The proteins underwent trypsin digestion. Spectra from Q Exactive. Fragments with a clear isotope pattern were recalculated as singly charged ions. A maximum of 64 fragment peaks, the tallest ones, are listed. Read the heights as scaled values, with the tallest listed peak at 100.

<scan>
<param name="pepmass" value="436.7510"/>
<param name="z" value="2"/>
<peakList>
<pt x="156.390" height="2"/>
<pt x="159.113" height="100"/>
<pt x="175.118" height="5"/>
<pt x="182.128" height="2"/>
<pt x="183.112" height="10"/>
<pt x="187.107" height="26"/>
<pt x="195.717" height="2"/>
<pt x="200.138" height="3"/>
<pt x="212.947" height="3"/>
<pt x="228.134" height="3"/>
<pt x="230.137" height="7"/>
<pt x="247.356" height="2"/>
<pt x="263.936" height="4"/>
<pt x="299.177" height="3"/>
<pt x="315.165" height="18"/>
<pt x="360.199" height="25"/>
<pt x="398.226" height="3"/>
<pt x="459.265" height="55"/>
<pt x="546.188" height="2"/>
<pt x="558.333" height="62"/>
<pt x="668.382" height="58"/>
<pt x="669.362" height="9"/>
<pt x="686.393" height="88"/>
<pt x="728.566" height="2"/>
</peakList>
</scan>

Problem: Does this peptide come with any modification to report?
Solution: Negative.

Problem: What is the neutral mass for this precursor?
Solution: 871.487 Da, which is the difference m/z − 1.00728 multiplied by 2.

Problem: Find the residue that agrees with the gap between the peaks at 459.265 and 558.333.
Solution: They sit 99.068 apart, and that matches valine (V) (residue mass 99.068).

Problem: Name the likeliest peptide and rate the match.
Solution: SVQVVNRA [98%]

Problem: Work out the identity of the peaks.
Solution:
- y3, 360.20
- y4, 459.27
- y4^2+, 230.14
- y5, 558.33
- y6, 686.39
- b2, 187.11
- b3, 315.17
- y6-NH3, 669.36
- a2, 159.11
- int(VQ-CO), 200.14
- int(VQ), 228.13